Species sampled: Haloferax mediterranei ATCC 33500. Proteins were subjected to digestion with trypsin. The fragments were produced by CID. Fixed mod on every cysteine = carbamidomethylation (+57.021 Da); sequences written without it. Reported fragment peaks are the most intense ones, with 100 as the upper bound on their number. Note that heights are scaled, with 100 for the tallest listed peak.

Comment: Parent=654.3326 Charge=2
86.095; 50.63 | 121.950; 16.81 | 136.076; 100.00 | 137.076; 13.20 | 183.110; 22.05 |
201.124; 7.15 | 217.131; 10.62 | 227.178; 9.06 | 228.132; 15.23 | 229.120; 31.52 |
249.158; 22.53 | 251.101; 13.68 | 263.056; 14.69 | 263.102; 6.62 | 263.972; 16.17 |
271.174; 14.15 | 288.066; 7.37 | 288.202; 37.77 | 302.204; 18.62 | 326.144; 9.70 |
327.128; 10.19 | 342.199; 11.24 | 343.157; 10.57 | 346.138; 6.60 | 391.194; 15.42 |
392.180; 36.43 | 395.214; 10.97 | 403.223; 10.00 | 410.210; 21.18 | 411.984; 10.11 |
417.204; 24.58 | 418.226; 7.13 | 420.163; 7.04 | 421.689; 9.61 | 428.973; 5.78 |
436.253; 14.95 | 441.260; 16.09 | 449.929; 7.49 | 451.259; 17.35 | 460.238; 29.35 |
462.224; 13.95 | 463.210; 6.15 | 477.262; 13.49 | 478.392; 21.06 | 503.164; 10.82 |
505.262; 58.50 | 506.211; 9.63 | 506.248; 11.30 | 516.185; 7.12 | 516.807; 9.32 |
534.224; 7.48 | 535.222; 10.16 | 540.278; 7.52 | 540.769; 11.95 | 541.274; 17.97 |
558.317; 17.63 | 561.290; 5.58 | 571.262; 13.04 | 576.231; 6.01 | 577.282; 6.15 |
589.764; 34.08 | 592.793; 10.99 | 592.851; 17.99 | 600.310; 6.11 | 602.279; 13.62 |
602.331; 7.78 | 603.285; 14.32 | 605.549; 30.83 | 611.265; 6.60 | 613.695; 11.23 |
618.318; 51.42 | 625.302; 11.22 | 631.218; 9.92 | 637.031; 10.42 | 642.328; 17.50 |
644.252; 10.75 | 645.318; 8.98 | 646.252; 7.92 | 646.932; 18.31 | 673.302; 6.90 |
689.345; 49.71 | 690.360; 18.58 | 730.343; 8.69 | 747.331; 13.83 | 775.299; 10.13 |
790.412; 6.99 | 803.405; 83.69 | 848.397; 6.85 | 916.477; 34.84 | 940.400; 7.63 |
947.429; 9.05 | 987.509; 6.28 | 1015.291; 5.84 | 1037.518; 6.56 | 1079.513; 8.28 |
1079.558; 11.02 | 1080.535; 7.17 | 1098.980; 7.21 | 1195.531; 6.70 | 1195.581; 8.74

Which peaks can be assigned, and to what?
288.202 y2, 403.223 y3, 561.290 y5, 618.318 y6, 689.345 y7, 803.405 y8, 916.477 y9, 1079.558 y10, 540.278 y10++, 229.120 b2, 392.180 b3, 505.262 b4, 271.174 y2-NH3, 600.310 y6-H2O, 602.279 b5-NH3, 730.343 b7-NH3, 201.124 a2, 645.318 prec-H2O++, 391.194 int YLN, 86.095 L/I immonium, 136.076 Y immonium

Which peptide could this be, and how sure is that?
IDYLNAGTGDLR, 0.99

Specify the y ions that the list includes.
y2, y3, y5, y6, y7, y8, y9 and y10.

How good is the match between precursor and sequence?
The error is -0.8 ppm relative to the theoretical m/z of 654.3331.

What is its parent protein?
Thioesterase (HFX_6373, I3RB83), residues 79 to 90.

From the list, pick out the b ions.
b2, b3 and b4.